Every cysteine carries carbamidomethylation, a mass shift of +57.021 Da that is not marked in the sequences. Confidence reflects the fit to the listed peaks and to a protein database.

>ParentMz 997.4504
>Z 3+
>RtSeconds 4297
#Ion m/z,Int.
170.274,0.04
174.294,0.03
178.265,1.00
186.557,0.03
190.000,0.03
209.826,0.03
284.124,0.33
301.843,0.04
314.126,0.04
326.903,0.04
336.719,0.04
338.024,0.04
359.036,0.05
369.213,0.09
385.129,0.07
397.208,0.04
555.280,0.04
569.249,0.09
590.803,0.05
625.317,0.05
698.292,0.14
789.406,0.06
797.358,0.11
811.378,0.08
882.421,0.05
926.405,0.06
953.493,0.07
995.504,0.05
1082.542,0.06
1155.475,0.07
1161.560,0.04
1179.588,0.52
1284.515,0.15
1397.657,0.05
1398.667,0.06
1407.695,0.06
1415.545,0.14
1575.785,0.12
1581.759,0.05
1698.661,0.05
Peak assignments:
284.124 → PAD internal
369.213 → PSLA internal
385.129 → b3
397.208 → PADL internal
555.280 → PSLAAD internal
569.249 → b5
625.317 → y5
698.292 → b6
797.358 → b7
811.378 → y7
882.421 → y8
926.405 → b8
995.504 → y9
1082.542 → y10
1155.475 → b10
1161.560 → y11-H2O
1179.588 → y11
1284.515 → b11
1407.695 → y13
1415.545 → b12
1575.785 → y15
1698.661 → b15
Best match: SHCLAEVENDEMPADLPSLAADYVESK
Confidence in the match: secure, 99%
Mods: only the fixed ones; Elemental formula: C126H196N32O48S2; Monoisotopic mass: 2989.3321 Da; Error: -0.9 ppm; Observed mass: 2989.329 Da; Order taken from the database: S1-C3, L4-A5, N9-D10, P13-A14, A21-D22, Y23-K27

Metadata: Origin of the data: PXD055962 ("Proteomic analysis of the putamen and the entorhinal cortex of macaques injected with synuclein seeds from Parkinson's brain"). Putamen and entorhinal cortex patches lysed in RIPA; 5 µg protein short SDS-PAGE, in-gel trypsin digestion, peptide extraction; label-free LC-MS/MS on Orbitrap Fusion Lumos. Conditions of this sample: organism: Papio (baboon). The protein sample was treated with trypsin for digestion. The spectra come from Orbitrap Fusion Lumos, and fragmentation was by HCD.